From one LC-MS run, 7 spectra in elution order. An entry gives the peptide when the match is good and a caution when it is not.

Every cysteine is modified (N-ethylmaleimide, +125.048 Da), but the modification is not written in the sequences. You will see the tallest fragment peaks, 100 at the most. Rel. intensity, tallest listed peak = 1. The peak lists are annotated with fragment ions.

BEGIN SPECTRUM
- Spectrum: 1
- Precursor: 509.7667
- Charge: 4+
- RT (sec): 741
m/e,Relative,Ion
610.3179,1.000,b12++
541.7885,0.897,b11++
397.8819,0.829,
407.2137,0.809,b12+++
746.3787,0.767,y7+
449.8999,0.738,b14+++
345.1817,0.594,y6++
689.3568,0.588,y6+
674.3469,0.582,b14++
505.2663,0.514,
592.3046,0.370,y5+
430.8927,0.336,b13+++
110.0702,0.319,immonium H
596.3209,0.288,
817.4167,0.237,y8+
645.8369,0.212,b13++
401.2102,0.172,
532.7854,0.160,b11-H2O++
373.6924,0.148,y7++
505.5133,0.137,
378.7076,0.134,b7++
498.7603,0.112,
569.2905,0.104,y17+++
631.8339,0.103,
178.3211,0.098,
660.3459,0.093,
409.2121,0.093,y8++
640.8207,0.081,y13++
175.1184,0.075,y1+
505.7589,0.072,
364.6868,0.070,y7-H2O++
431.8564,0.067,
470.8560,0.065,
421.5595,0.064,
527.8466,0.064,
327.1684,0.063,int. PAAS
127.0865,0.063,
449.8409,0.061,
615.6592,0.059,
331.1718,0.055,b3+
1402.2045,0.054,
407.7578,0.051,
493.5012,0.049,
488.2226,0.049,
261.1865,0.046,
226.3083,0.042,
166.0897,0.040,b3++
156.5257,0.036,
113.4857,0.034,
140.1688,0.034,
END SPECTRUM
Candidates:
#1 SSRPTARPAASHAGPSTQTR (90%)
PTMs: none

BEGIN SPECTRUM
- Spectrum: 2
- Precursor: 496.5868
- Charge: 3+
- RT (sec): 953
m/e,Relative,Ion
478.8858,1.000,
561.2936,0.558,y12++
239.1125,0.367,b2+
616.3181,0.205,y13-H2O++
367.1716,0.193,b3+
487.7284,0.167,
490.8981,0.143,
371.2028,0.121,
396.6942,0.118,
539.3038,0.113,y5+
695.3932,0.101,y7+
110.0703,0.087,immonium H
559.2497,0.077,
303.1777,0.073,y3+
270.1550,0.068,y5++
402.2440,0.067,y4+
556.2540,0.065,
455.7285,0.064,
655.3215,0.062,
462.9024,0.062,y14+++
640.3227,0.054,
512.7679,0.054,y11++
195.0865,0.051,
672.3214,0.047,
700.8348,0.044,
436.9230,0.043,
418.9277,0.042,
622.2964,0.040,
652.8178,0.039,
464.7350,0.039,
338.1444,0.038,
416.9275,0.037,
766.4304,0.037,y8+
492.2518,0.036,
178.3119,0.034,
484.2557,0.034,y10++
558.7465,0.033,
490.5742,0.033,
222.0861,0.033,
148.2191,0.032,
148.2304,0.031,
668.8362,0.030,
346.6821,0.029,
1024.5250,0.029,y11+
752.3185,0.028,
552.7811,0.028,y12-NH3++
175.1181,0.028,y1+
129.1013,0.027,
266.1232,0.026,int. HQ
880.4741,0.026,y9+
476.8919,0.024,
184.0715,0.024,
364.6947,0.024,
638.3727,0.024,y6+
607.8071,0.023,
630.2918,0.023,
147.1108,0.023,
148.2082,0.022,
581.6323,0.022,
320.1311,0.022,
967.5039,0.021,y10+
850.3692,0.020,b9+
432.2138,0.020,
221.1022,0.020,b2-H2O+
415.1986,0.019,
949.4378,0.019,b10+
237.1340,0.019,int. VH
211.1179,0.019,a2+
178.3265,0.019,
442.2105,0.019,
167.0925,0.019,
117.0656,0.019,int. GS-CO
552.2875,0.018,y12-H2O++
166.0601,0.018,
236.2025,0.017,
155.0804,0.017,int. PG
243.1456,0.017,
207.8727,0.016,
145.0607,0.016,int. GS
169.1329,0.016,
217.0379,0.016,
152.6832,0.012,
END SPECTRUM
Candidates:
#1 THQPGSNAGVHVGAR (99%)
PTMs: none

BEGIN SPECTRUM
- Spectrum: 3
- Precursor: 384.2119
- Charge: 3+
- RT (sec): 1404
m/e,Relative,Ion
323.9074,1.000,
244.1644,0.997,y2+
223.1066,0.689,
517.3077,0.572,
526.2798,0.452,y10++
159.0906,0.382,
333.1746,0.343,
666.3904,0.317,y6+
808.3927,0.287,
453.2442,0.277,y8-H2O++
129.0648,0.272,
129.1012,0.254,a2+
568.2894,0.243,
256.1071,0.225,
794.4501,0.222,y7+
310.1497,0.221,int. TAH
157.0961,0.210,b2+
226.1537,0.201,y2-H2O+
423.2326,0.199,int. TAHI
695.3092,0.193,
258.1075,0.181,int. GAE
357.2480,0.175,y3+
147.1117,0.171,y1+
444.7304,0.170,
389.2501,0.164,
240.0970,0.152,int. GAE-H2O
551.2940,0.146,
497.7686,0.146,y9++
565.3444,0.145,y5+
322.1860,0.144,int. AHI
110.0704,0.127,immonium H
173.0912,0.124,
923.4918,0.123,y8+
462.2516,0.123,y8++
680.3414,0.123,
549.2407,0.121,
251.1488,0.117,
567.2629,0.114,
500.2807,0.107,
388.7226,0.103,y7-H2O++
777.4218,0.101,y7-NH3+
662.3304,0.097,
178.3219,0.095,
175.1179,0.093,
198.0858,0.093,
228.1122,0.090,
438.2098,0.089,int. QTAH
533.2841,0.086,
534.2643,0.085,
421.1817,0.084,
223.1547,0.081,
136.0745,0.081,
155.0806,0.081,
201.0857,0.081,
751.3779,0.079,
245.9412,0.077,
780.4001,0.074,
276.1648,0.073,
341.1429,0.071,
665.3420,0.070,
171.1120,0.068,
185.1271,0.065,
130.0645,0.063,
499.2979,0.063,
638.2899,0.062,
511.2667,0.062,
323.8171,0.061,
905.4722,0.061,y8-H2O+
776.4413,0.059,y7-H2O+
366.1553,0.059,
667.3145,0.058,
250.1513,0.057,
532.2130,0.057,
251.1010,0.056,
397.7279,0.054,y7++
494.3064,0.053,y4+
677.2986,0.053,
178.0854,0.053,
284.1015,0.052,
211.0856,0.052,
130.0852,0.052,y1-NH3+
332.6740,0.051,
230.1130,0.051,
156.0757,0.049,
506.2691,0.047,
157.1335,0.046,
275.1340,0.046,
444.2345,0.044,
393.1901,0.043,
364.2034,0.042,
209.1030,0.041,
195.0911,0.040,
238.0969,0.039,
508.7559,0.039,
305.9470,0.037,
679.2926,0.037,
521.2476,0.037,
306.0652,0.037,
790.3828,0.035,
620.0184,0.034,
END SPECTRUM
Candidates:
#1 VGAEQTAHIPK (99%)
PTMs: none

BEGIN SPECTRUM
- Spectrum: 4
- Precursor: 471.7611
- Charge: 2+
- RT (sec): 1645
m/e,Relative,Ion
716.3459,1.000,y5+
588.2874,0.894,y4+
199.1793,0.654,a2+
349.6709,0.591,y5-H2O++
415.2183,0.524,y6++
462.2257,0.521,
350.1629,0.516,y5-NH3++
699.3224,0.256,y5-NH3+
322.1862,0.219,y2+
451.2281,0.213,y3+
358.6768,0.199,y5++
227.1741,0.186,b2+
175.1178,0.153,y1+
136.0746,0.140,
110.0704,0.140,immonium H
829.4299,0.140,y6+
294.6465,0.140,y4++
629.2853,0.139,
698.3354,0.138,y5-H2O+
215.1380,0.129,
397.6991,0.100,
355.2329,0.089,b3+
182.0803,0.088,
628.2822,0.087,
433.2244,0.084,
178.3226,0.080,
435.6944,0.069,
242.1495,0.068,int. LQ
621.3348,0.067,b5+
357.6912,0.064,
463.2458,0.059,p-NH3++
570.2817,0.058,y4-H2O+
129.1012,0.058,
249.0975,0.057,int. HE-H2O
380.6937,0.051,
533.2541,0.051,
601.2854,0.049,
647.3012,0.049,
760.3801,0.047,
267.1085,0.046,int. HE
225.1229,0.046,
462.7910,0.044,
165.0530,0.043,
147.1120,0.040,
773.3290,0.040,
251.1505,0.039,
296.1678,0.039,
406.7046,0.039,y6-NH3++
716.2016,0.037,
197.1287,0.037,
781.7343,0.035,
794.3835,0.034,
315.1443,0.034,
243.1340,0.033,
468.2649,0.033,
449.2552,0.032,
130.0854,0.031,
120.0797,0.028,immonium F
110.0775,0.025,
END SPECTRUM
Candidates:
#1 LLQHEFR (65%)
#2 ILQHEFR (35%)
Mass alone cannot separate the I and L versions.

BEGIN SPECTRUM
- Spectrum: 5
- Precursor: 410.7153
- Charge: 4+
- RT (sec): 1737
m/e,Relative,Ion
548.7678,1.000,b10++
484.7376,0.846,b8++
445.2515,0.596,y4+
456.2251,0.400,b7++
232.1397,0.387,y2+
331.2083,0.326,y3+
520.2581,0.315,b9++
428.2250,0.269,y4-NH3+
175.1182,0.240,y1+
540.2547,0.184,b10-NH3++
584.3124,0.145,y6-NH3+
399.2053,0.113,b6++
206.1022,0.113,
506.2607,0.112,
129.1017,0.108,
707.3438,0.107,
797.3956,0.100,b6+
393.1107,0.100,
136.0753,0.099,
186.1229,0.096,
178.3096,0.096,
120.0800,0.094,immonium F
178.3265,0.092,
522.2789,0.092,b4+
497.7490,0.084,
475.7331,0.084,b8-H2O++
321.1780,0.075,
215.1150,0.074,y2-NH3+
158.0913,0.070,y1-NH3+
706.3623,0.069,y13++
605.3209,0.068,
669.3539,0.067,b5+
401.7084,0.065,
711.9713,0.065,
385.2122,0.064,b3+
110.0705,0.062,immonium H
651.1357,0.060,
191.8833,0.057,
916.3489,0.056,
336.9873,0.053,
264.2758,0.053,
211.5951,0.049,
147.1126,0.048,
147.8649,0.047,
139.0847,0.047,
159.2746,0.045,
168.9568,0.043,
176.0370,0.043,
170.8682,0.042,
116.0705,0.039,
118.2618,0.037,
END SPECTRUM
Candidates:
#1 LDRHFQNGAGVNVGR (99%)
PTMs: none

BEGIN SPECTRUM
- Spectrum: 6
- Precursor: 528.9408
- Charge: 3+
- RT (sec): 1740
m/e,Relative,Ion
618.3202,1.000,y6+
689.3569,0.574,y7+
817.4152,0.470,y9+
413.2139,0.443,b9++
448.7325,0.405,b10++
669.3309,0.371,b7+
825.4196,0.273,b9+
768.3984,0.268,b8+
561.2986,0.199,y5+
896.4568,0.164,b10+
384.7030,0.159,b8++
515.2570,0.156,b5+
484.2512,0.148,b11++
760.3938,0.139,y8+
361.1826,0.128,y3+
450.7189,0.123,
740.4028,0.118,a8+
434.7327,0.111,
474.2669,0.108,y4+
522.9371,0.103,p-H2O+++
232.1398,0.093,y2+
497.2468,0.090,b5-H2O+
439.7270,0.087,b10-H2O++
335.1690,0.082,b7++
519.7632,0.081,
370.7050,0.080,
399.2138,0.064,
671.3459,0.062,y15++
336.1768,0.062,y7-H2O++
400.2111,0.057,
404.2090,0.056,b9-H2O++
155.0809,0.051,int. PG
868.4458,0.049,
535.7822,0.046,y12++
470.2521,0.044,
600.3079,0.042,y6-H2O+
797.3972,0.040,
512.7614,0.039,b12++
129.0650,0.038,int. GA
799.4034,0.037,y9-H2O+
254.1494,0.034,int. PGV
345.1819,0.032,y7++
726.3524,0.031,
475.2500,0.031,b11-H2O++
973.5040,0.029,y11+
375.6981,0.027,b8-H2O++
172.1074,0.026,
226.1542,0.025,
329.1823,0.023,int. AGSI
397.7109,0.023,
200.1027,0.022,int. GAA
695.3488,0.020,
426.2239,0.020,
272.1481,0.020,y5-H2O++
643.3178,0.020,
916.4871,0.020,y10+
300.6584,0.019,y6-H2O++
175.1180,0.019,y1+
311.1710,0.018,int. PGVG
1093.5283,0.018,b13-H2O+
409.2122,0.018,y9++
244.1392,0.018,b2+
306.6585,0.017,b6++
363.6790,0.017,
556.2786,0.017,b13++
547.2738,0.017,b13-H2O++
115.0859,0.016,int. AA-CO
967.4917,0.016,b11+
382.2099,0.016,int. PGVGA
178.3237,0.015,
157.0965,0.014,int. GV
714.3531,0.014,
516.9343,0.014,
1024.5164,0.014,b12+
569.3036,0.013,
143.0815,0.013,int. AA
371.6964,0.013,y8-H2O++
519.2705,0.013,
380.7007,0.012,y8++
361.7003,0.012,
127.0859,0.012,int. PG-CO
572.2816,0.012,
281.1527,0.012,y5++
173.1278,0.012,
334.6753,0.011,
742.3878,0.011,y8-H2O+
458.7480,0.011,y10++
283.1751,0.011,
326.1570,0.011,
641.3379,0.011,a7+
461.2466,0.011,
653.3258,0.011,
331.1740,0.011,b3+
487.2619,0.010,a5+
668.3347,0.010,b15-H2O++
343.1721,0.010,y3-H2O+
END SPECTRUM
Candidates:
#1 SRSPSPGVGAAGSIEGR (99%)
PTMs: none

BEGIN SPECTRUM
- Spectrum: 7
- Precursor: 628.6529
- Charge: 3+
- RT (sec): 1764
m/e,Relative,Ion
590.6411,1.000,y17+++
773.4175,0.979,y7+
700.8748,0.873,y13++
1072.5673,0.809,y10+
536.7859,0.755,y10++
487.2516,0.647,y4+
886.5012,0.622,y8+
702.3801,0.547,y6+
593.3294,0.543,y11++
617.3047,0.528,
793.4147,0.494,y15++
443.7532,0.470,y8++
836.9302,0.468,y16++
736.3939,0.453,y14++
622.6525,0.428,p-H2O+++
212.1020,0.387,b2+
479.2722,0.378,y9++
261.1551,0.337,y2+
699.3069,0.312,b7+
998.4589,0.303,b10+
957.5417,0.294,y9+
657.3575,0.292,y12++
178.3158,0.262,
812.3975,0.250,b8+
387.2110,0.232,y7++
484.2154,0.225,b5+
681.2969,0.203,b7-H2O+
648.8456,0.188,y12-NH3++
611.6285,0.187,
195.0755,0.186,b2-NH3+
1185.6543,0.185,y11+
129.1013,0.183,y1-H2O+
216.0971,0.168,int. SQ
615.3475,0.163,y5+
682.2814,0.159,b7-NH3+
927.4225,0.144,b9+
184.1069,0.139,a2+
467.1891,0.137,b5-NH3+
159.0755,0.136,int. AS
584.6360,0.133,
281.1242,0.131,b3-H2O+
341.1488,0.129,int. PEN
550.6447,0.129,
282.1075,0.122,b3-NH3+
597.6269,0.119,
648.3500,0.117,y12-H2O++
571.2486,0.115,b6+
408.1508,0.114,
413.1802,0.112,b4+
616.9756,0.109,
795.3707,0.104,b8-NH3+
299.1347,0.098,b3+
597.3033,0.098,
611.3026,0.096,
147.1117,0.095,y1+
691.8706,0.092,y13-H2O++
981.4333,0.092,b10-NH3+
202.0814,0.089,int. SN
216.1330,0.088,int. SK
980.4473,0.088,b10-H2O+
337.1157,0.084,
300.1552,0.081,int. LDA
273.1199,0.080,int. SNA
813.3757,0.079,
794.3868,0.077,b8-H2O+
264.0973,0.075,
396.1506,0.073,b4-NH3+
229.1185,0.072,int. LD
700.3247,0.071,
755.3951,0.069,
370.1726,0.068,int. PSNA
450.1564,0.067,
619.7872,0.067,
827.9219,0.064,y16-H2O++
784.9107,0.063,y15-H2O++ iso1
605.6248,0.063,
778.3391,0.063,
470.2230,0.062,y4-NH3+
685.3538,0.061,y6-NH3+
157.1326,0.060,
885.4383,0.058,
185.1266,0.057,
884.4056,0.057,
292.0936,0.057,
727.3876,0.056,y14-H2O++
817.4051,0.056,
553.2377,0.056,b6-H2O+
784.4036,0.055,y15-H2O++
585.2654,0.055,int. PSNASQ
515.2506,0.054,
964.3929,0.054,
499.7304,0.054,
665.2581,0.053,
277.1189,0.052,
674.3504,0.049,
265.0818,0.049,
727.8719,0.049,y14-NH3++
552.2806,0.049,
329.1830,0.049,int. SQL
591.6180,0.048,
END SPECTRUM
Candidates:
#1 NPSNASQLDALASKPENK (55%)
#2 PNSNASQLDALASKPENK (45%)
The peaks leave doubt about the order of one residue pair.

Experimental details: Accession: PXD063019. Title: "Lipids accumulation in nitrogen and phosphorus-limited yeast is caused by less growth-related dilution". Organisms in this study: Yarrowia lipolytica and Rhodotorula toruloides. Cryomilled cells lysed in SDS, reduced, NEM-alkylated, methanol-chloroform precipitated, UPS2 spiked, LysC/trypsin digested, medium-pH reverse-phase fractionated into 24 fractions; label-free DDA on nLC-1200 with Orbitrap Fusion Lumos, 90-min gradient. The sample: strain: IFO0880; material: cells; method: label-free data-dependent acquisition, Orbitrap Fusion Lumos. The peptides result from digestion with trypsin. The data were collected using HCD fragmentation.